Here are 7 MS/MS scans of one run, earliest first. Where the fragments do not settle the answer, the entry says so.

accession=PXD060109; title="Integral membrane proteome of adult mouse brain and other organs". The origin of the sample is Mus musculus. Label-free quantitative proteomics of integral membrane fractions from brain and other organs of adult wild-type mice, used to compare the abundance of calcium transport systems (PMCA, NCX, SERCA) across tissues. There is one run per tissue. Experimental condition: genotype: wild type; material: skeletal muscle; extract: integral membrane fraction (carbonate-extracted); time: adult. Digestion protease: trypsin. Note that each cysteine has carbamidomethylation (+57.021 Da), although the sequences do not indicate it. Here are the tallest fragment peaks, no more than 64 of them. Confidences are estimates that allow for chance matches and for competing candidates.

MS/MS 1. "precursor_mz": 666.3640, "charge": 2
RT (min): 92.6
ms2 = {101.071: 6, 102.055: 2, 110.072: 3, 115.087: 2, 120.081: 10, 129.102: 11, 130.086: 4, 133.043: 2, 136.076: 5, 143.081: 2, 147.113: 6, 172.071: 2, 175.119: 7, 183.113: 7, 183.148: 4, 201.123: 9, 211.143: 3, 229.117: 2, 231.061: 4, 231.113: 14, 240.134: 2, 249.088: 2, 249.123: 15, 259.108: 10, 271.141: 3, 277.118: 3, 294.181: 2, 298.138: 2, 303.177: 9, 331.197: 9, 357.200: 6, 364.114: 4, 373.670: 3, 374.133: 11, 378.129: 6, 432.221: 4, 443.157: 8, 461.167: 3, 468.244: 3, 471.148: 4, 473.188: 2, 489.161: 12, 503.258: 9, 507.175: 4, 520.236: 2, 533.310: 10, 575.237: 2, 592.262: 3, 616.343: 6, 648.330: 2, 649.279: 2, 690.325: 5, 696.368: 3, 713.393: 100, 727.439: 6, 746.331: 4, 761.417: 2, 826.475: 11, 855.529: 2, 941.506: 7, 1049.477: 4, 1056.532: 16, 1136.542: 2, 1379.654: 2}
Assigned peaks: {"y1-18": 129.102, "y7": 727.439, "y1": 147.113, "imm Y": 136.076, "y1-17": 130.086, "b3": 364.114, "y8": 855.529, "b2": 249.088}
ID: [Formyl]-GYDLKPDAIAIK 0.40; else none of these 0.60
Observed mass: 1330.713 Da

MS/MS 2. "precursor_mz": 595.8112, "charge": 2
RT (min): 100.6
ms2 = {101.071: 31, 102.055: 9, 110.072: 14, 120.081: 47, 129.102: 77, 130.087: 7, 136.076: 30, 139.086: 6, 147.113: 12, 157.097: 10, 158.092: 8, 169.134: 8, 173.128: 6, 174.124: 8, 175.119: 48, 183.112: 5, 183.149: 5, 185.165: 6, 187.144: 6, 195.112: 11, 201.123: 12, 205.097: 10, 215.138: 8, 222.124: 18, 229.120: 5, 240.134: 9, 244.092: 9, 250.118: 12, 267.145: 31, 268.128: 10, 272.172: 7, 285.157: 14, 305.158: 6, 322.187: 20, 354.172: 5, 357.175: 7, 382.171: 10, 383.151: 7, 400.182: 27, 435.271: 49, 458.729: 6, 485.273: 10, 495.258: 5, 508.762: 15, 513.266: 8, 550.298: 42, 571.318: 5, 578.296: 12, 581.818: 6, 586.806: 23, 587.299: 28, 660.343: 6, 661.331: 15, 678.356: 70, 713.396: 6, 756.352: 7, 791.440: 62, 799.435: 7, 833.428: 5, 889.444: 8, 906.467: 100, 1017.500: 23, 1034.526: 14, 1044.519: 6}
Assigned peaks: {"y7": 906.467, "a1": 129.102, "y5": 678.356, "y6": 791.440, "y3": 435.271, "y1": 175.119, "imm F": 120.081, "y4": 550.298, "imm Q": 101.071, "b2-18": 267.145, "p-17^2": 587.299, "b3": 400.182, "p-18^2": 586.806, "y8-17": 1017.500, "y2": 322.187, "y5-17": 661.331, "y8": 1034.526, "b2": 285.157, "int(DL-28)": 201.123, "b2-17": 268.128, "b1": 157.097, "b3-18": 382.171, "a4": 485.273, "int(QD)": 244.092, "b4": 513.266, "y7-17": 889.444, "y1-17": 158.092, "b3-17": 383.151, "b6": 756.352, "int(QDL)": 357.175, "y2-17": 305.158, "y5-18": 660.343, "int(DL)": 229.120, "b4-18": 495.258}
ID: [Formyl]-KQDLQDLFR 0.90
Molecular formula: C52H83N15O17
Protein: Carnitine O-palmitoyltransferase 1, muscle isoform (Cpt1b, Q924X2)
Position in protein: 626-634
Observed mass: 1189.608 Da

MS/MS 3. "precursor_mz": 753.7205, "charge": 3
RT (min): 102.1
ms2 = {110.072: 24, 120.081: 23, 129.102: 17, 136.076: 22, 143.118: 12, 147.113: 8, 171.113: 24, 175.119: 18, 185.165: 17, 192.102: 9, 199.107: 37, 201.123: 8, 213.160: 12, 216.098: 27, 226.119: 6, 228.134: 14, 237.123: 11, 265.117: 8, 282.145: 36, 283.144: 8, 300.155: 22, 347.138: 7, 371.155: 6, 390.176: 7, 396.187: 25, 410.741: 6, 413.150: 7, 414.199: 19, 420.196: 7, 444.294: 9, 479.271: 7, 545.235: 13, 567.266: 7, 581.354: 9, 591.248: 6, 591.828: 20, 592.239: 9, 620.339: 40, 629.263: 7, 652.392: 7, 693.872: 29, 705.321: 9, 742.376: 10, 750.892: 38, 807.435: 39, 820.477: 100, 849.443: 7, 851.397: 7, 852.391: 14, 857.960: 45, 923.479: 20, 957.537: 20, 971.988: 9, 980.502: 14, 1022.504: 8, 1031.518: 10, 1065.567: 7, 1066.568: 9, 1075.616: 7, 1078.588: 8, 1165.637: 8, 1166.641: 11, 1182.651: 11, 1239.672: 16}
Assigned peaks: {"y8": 820.477, "y16^2": 857.960, "y12^2": 620.339, "y15^2": 807.435, "y14^2": 750.892, "b2": 199.107, "b3-18": 282.145, "y13^2": 693.872, "int(TN)": 216.098, "b4-18": 396.187, "imm H": 110.072, "a2": 171.113, "imm F": 120.081, "b3": 300.155, "y11^2": 591.828, "y9": 957.537, "y17^2": 923.479, "b4": 414.199, "y1": 175.119, "int(VL-28)": 185.165, "y12": 1239.672, "y18^2": 980.502, "int(LN)": 228.134, "b5": 545.235, "int(VL)": 213.160, "y11": 1182.651, "y14-17^2": 742.376, "y18-17^2": 971.988, "y4": 444.294, "y5": 581.354, "y19-17^2": 1022.504, "int(VT)": 201.123, "y6": 652.392, "y16-17^2": 849.443, "int(GPQH)": 420.196, "b6-17": 629.263, "y9^2": 479.271, "int(TNM)": 347.138, "y8^2": 410.741, "int(PQ)": 226.119}
ID: [Formyl]-AVTNMTLNFGPQHPAAHGVLR 0.85; else none of these 0.15
Molecular formula: C99H155N31O28S
Protein: NADH dehydrogenase [ubiquinone] iron-sulfur protein 2, mitochondrial (Ndufs2, Q91WD5)
Position in protein: 76-96
Observed mass: 2258.140 Da

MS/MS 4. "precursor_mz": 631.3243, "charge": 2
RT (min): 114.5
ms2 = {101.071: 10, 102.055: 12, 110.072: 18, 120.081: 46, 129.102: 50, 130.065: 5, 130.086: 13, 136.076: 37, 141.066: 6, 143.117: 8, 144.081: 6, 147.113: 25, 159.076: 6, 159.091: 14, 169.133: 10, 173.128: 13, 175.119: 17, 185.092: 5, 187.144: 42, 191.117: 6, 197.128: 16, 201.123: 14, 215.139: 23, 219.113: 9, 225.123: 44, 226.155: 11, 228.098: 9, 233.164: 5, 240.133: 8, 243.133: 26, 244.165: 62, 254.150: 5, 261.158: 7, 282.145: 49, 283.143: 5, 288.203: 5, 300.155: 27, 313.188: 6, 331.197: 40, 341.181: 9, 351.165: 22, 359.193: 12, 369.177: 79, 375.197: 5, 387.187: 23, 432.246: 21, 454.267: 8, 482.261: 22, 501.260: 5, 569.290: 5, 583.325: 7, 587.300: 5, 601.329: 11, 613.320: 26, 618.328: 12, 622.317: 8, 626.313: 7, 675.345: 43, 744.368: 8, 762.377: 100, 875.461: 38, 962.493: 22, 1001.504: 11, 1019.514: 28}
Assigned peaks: {"y7": 762.377, "b4-18": 369.177, "y2": 244.165, "y1-18": 129.102, "b3-18": 282.145, "b2-18": 225.123, "y6": 675.345, "y3": 331.197, "y8": 875.461, "y10": 1019.514, "b3": 300.155, "b2": 243.133, "y1": 147.113, "b4": 387.187, "a2": 215.139, "b5-18": 482.261, "y9": 962.493, "y4": 432.246, "int(SL)": 201.123, "imm W": 159.091, "int(SL-28)": 173.128, "y1-17": 130.086, "y5": 618.328, "a4": 359.193, "y2-18": 226.155, "y10-18": 1001.504, "y7-18": 744.368, "p-18^2": 622.317, "b7-18": 626.313, "int(TG)": 159.076, "y3-18": 313.188, "int(TG-18)": 141.066, "int(SP)": 185.092, "b6-18": 569.290, "b6": 587.300, "y10-18^2": 501.260}
ID: [Formyl]-LTGSLSGWTSPK 0.85; else none of these 0.15
Molecular formula: C56H88N14O19
Protein: Aconitate hydratase, mitochondrial (Aco2, Q99KI0)
Position in protein: 234-245
Observed mass: 1260.634 Da

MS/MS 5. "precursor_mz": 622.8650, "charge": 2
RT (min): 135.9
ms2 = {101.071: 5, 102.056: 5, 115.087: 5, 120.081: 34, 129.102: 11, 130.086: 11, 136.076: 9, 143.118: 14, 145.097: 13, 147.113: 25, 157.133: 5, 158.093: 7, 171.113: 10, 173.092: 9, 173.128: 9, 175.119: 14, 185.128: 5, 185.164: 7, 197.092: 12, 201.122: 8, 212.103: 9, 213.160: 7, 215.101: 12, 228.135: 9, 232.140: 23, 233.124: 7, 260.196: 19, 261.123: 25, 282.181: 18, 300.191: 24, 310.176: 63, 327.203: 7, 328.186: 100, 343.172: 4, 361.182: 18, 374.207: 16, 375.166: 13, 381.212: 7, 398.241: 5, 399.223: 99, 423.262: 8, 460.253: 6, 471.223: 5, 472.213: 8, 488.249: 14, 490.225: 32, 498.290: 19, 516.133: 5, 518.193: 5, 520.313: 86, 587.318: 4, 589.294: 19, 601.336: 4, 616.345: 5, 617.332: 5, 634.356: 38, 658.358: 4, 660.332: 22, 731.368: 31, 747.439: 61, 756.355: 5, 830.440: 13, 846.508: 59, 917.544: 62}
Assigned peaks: {"b3": 328.186, "b4": 399.223, "y4": 520.313, "b3-18": 310.176, "y8": 917.544, "y6": 747.439, "y7": 846.508, "y5": 634.356, "int(PY)": 261.123, "y1": 147.113, "a3": 300.191, "y2": 260.196, "b5": 498.290, "int(PYI)": 374.207, "int(LNPY)": 488.249, "int(AV-28)": 143.118, "int(NPY)": 375.166, "b2-18": 197.092, "b2": 215.101, "y1-17": 130.086, "y1-18": 129.102, "int(AV)": 171.113, "int(NP)": 212.103, "int(SL-28)": 173.128, "imm Y": 136.076, "int(LN)": 228.135, "y3": 423.262, "int(SL)": 201.122, "int(VL)": 213.160, "int(VL-28)": 185.164, "b4-18": 381.212, "int(VLN)": 327.203, "int(LA)": 185.128, "y5-17": 617.332, "int(AVLN)": 398.241, "int(LA-28)": 157.133}
ID: [Formyl]-VSLAVLNPYIK 0.85; else none of these 0.15
Molecular formula: C59H97N13O16
Protein: ATP synthase peripheral stalk subunit OSCP, mitochondrial (Atp5po, Q9DB20)
Position in protein: 74-84
Observed mass: 1243.715 Da

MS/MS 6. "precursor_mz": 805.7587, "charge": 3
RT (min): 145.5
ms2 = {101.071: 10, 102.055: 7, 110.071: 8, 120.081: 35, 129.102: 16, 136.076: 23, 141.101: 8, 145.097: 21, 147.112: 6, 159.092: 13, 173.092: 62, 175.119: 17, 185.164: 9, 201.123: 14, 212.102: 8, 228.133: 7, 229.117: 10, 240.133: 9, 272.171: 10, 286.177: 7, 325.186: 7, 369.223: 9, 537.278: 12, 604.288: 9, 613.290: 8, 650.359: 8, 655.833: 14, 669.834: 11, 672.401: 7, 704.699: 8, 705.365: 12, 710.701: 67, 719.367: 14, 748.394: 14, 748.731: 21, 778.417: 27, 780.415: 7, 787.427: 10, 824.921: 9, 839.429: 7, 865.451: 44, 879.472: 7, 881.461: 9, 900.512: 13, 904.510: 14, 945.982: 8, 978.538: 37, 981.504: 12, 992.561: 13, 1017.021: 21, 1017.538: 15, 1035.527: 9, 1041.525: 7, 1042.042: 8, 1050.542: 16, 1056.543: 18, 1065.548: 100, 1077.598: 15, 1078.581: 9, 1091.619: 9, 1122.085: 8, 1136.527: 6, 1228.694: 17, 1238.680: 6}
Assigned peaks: no ion series assigned
ID: no peptide assigned
Observed mass: 2414.254 Da

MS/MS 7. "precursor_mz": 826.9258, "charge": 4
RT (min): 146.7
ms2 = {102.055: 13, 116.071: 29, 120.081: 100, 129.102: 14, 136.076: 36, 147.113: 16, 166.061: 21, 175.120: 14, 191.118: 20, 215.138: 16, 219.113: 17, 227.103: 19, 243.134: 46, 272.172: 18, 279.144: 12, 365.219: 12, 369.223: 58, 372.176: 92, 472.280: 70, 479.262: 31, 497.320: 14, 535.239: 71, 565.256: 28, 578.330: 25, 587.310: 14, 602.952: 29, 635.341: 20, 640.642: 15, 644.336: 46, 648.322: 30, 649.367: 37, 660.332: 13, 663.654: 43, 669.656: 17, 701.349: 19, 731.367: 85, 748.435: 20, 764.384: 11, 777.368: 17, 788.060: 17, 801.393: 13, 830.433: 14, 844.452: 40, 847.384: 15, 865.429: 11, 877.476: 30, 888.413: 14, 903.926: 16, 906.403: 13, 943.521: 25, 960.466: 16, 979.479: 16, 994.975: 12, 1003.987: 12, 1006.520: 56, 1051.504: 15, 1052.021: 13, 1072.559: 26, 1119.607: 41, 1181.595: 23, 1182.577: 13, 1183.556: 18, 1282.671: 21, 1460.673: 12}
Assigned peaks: {"y7": 731.367, "y6": 644.336, "y8": 844.452, "imm Y": 136.076, "b15^3": 602.952, "b14^3": 565.256, "y10": 1072.559, "y9": 943.521, "b20^2": 1181.595, "b1": 166.061, "y2": 272.172, "b20^3": 788.060, "b17^3": 669.656, "b15^2": 903.926, "b16^2": 960.466, "b16^3": 640.642, "b14^2": 847.384, "y5": 587.310, "y1": 175.120, "imm E": 102.055, "b18-17^2": 1052.021, "b2": 279.144, "b17^2": 1003.987, "b17-18^2": 994.975}
ID: [Formyl]-HISDLYEDLRDGHNLISLLEVLSGDSLPR 0.50; else HIS[Formyl]DLYEDLRDGHNLISLLEVLSGDSLPR 0.05; else none of these 0.45
Same sequence; the site is what is uncertain.
Observed mass: 3303.674 Da